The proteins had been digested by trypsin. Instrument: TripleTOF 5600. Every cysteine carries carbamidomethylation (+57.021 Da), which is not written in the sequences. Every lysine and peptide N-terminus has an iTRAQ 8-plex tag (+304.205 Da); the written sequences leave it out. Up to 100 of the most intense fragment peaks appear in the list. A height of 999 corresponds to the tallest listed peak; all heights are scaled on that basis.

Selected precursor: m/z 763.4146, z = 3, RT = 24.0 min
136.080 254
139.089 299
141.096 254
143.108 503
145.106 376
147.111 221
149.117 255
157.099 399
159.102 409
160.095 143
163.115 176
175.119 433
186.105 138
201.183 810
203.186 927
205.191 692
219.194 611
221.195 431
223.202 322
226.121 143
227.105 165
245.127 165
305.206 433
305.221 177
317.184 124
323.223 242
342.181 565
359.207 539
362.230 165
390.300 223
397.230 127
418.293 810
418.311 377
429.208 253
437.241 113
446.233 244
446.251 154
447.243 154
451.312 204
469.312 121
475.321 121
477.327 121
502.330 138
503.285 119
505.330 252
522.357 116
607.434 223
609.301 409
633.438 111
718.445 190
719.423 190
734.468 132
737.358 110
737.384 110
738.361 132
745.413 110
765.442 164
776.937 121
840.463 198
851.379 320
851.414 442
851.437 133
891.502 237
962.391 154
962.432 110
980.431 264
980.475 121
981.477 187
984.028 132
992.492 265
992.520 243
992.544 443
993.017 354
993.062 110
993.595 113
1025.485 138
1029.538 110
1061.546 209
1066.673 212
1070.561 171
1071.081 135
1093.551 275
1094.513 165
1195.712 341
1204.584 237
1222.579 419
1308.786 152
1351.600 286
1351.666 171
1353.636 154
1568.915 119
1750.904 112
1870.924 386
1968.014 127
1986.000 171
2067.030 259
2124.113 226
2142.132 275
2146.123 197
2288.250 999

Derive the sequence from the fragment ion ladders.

The neutral mass is 2287.222 Da for the 3+ precursor at m/z 763.4146.

Take water plus a proton (19.018) as the start and read the y series from the C-terminus:
y1 175.119: +156.101 = R
y3 359.207: +184.088 = maybe P + S; order not shown
y4 446.233: +87.026 = S
y5 609.301: +163.068 = Y
y6 737.358: +128.057 = Q
y7 851.414: +114.056 = N
y(n) 1222.579: +371.165 = a stretch of undetermined residues
MH+ - last y ion: 1065.65 = a stretch of undetermined residues

b ladder as read from the N-terminus, with a proton (1.007) as the base:
b1 418.293: +417.286 = L/I with the terminal +304.21
b2 505.330: +87.037 = S
b4 1066.673: +561.343 = maybe E + K(+304.21); order not shown
b5 1195.712: +129.039 = E
b6 1308.786: +113.074 = L/I

b 1308.786 plus y 851.414 differs from the neutral mass plus two protons by 129.04 = E

The steps fix LS<561.343>ELENQYS<184.088>R, where a mass stands for residues that they leave open. L is written for L/I.

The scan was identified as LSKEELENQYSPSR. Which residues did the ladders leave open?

561.343 = K(itraq8)E (calculated 561.343)
184.088 = PS (calculated 184.085)
Whole peptide: calculated 2287.227 Da, measured 2287.222.

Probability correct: 99%
Peak assignments: 175.119 (y1) | 245.127 (y2-NH3) | 342.181 (y3-NH3) | 359.207 (y3) | 390.300 (a1) | 418.293 (b1) | 429.208 (y4-NH3) | 446.233 (y4) | 469.312 (b3++) | 477.327 (a2) | 505.330 (b2) | 609.301 (y5) | 719.423 (b7++) | 737.358 (y6) | 840.463 (b9++) | 851.414 (y7) | 962.432 (y8-H2O) | 980.431 (y8) | 1066.673 (b4) | 1195.712 (b5) | 1222.579 (y10) | 1308.786 (b6) | 1351.600 (y11) | 1870.924 (y13)